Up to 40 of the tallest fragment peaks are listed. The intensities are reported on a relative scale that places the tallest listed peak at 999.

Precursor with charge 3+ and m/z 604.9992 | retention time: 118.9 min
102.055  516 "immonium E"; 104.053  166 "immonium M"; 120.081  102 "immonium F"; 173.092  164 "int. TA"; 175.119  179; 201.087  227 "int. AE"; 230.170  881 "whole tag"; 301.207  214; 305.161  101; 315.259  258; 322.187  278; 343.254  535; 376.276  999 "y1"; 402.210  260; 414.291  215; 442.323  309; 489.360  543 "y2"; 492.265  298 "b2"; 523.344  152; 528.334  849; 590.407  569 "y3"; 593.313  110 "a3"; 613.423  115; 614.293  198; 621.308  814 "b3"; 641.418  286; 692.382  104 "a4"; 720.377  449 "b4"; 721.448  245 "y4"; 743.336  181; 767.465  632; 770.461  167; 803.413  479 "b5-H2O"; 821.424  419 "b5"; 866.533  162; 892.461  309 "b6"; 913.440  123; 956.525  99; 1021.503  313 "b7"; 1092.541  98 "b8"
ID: [TMT6plex]-FDEVTAEAMTLK[TMT6plex]
Estimated confidence: high, 99%
Could also be: none
PTMs: a TMT 6/10/11-plex tag on the N-terminus and a TMT 6/10/11-plex tag on K12
Elemental formula: C75[13C]8H135N15[15N]2O25S
Theoretical neutral mass: 1811.9745 Da
Precursor error: +0.7 ppm
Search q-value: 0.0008
From protein: Titin (Ttn, A2ASS6)
Protein positions: 21874-21885
Order not fixed by the main ion series: F1-D2
Likely also present: [TMT6plex]-ALNLEEGIEYEFR, charge 3, m/z 604.65; its peaks: y1 175.119, y2 322.187, b2 414.291, b3 528.334, y4 614.293, b4 641.418, y5 743.336, b5 770.461, y7 913.440, b7 956.525

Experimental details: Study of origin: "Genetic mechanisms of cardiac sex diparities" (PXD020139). The analysed material came from Mus musculus. The study examines sex differences in mouse heart proteomes across the genetically diverse Collaborative Cross founder strains, in four core genotypes mice separating hormonal from chromosomal effects, and in embryonic day 9.5 hearts. Adult hearts were quantified with TMT 10-plex sets mixing sexes and strains or genotypes; embryonic hearts were analysed label-free. Sample conditions: material: heart; mixed conditions: sexes and strains or genotypes in one TMT set; fraction: 3. The peptides come from proteins digested with trypsin. Instrument: Q Exactive HF, HCD.